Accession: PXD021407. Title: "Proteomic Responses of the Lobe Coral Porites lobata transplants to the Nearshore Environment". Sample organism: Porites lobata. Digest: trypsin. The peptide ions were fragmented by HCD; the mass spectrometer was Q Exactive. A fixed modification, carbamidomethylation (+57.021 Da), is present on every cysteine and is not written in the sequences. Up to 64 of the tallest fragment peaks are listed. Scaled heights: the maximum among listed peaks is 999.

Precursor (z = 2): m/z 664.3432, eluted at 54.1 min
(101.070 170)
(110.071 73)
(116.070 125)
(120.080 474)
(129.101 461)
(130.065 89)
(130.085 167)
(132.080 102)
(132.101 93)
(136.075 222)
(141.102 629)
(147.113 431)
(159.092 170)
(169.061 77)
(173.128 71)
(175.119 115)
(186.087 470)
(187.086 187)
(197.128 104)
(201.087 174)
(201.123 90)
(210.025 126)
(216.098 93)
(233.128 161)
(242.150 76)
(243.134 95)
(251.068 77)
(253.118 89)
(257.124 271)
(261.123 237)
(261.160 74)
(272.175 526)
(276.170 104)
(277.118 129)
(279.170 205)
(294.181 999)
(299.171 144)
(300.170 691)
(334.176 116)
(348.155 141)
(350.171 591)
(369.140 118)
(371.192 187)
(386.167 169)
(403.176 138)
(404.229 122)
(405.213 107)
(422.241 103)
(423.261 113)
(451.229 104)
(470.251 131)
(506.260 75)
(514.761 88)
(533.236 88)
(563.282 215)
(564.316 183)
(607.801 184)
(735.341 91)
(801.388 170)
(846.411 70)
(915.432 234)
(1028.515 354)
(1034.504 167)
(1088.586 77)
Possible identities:
1. LWLNHTGPDFK | 0.99
Mods: none
Mass error: -0.2 ppm
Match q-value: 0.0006
Taxon: Porites lobata
Order taken from the database: H5-T6, P8-D9
Ions assigned: y2 294.181, b2 300.170, a2 272.175, imm. F 120.080, y1-H2O 129.101, y1 147.113, y9 1028.515, y8 915.432, y5 563.282, y10++ 607.801, y7 801.388, imm. W 159.092, y1-NH3 130.085, b9 1034.504, y2-H2O 276.170, y9++ 514.761, y4 506.260, imm. H 110.071